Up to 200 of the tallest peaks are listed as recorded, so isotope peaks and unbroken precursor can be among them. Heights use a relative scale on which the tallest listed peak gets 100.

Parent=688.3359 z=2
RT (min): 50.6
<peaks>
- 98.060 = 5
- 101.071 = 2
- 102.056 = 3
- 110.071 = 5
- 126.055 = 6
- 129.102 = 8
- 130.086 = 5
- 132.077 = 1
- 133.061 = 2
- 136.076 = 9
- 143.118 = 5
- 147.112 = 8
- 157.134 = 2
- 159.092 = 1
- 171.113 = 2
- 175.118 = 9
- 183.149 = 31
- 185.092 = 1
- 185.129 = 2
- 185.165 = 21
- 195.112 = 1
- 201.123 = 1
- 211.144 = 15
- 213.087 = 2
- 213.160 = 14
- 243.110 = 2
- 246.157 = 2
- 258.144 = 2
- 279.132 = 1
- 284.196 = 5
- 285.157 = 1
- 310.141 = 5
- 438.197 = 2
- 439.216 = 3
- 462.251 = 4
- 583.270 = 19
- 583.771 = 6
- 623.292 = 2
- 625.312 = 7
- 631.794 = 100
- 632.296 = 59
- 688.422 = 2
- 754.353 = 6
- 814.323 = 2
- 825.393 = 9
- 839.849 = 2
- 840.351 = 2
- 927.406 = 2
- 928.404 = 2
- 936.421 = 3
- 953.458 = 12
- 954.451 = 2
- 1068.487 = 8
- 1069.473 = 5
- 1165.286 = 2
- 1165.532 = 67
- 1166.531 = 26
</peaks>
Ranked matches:
  LPPDQAEYCIAR | 0.99
Mods: none
Chemical formula: C60H94N16O19S
Calculated mass: 1374.6602 Da
Matched intensity: 78%
Bond coverage: 10 of 11
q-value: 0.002
Termini: one end was not made by the enzyme
Residues whose order the peaks leave open: C9-I10
What each peak is: 101.071: imm Q; 102.056: imm E; 136.076: imm Y; 157.134: internal-IA-CO; 175.118: y1; 183.149: a2; 185.092: internal-PD-CO; 185.129: internal-IA; 195.112: internal-PP; 211.144: b2; 213.087: internal-PD; 246.157: y2; 310.141: internal-PPD; 438.197: internal-PPDQ; 462.251: y4; 583.270: y10++; 583.771: y10++ isotope; 623.292: y11-NH3++; 625.312: y5; 631.794: y11++; 632.296: y11++ isotope; 754.353: y6; 825.393: y7; 936.421: y8-NH3; 953.458: y8; 1068.487: y9; 1165.532: y10; 1166.531: y10 isotope

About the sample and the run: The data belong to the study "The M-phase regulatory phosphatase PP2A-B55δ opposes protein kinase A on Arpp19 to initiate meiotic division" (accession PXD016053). Sample species: Xenopus laevis. Proteolysis: trypsin. MS instrument: Q Exactive Plus.